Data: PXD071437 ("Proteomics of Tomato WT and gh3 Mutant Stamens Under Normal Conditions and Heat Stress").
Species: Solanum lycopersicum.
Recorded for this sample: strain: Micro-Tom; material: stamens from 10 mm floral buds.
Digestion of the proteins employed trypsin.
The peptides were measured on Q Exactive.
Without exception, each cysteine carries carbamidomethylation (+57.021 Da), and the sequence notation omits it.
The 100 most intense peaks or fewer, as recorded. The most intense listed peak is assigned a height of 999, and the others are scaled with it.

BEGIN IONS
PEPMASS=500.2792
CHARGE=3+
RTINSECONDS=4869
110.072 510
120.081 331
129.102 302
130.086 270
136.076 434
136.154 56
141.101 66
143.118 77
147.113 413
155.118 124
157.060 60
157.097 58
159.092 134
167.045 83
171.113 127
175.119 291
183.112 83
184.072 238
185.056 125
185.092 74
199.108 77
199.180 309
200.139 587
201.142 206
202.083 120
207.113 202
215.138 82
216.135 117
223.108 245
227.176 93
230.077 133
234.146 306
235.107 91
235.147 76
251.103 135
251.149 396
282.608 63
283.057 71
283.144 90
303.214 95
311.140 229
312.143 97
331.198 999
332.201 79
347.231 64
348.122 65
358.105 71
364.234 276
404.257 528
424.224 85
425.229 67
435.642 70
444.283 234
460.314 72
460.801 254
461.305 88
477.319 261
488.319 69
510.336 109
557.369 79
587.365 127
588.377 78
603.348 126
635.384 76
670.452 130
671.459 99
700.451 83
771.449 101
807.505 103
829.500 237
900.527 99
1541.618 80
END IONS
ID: NDSYVLHLILPSK
Certainty: confident, 99%
Close rivals: none close
Mods: none
Formula: C69H111N17O20
Explained intensity: 59%
Bond coverage: 10 of 12
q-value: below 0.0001
Residues whose order the peaks leave open: N1-D2, S3-Y4
Assigned peaks: 147.113 is y1+, 234.146 is y2+, 331.198 is y3+, 444.283 is y4+, 557.369 is y5+, 670.452 is y6+, 807.505 is y7+, 404.257 is y7++, 460.801 is y8++, 510.336 is y9++, 635.384 is y11++, 230.077 is b2+, 129.102 is y1-H2O+, 130.086 is y1-NH3+, 216.135 is y2-H2O+, 157.097 is y3-H2O++, 202.083 is a2+, 185.092 is internal PS, 199.180 is internal LI-CO, 223.108 is internal SY-CO, 227.176 is internal LI, 251.103 is internal SY, 251.149 is internal LH, 364.234 is internal LHL, 477.319 is internal LHLI, 110.072 is Imm-H, 136.076 is Imm-Y, 235.147 is y2+ isotope, 332.201 is y3+ isotope, 461.305 is y8++ isotope, 671.459 is y6+ isotope